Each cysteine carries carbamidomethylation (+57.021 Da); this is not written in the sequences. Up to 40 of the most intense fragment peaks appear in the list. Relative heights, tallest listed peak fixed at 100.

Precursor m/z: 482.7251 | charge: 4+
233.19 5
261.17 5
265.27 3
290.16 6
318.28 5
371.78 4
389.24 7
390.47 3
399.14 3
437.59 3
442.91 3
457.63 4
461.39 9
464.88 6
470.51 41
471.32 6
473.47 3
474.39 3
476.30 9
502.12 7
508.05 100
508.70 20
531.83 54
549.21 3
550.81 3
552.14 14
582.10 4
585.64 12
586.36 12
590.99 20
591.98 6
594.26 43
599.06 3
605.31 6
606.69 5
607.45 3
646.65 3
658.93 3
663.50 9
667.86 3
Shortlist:
#1 VIDEECLNDGFQYTPK	85%
#2 other	15%
Chemical formula: C84H126N20O30S
Calculated mass: 1926.8669 Da
Precursor error: +2.3 ppm
Backbone bonds with an ion: 2 of 15
Precursor neutral mass: 1926.871 Da
Interpreted peaks: 508.70 y4, 586.36 b5

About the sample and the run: The sample originates from Magallana gigas. Sample conditions: material: gill mitochondria; extract: phosphoprotein-enriched mitochondrial proteins. The protease here was trypsin. Fragment tolerance: 0.5 m/z.